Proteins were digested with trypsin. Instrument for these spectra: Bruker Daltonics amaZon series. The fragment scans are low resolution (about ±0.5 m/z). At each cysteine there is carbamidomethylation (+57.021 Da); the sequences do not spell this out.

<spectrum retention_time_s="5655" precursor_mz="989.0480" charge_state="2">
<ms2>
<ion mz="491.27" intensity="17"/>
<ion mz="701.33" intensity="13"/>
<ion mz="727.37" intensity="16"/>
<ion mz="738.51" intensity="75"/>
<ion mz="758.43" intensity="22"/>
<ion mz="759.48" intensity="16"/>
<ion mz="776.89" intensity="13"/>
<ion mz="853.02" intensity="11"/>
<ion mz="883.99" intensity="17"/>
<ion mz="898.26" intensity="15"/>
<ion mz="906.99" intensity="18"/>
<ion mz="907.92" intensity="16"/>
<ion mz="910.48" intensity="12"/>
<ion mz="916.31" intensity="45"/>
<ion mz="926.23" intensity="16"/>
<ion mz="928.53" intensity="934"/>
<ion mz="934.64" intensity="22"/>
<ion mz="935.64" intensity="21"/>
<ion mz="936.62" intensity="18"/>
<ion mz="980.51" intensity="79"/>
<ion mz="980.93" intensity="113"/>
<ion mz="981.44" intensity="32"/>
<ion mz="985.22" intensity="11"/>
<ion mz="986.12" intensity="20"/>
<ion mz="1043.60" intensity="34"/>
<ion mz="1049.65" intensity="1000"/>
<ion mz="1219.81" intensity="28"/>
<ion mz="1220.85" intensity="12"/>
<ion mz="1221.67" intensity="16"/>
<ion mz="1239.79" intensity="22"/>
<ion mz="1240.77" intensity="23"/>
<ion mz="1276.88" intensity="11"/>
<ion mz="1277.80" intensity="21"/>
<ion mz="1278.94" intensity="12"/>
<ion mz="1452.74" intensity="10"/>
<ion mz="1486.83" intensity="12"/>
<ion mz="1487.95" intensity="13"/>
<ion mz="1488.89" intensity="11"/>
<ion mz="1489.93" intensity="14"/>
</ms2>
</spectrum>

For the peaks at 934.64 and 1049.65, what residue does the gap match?
The interval measures 115.01 and matches aspartate (D), residue mass 115.03.

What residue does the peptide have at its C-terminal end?
K, lysine.

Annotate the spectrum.
m/z 491.27: y(4)
m/z 758.43: y(7)
m/z 928.53: y(9)
m/z 1043.60: y(10)
m/z 1239.79: y(12)
m/z 738.51: b(7)
m/z 934.64: b(9)
m/z 1049.65: b(10)
m/z 1219.81: b(12)
m/z 980.93: precursor-NH3++
m/z 1220.85: b(12) isotope

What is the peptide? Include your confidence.
VLNVVGRPVDGLGPISQEK (prob. 99%)

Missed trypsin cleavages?
Missed cleavages: none.

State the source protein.
ATP synthase subunit beta (atpD, K0NN55), residues 95 to 113.